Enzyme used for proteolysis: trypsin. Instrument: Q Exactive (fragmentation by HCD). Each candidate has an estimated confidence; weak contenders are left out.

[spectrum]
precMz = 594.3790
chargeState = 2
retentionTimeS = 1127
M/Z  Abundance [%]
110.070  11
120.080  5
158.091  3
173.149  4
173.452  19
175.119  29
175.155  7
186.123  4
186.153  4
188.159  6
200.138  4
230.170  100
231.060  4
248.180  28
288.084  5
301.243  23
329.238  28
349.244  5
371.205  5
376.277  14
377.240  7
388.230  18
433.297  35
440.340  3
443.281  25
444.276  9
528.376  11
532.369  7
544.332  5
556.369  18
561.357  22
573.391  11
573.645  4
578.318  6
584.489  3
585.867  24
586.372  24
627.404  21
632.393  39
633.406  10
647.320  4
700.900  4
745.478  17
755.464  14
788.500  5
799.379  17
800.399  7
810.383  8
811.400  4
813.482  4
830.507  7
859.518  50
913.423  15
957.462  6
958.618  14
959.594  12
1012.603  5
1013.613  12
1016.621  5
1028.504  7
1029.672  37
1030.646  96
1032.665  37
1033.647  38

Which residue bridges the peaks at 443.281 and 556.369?
They sit 113.088 apart, and that matches leucine or isoleucine (L/I) (residue mass 113.084).

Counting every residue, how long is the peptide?
Number of residues: 7.

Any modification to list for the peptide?
Yes, report a TMT 6/10/11-plex tag on the N-terminus and a TMT 6/10/11-plex tag on K7.

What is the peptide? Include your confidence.
[+229.1629]-VNLAQGK[+229.1629] (0.99)

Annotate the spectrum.
| m/z | ion |
|---|---|
| 230.170 | tag ion |
| 301.243 | a1 |
| 329.238 | b1 |
| 376.277 | y1 |
| 433.297 | y2 |
| 443.281 | b2 |
| 528.376 | a3 |
| 544.332 | y3-NH3 |
| 556.369 | b3 |
| 561.357 | y3 |
| 585.867 | precursor-NH3 2+ |
| 586.372 | precursor-NH3 2+ 13C |
| 627.404 | b4 |
| 632.393 | y4 |
| 745.478 | y5 |
| 755.464 | b5 |
| 859.518 | y6 |

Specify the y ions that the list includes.
y1, y2, y3, y4, y5 and y6.

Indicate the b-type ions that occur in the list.
b1, b2, b3, b4 and b5.

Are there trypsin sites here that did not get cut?
No missed cleavages.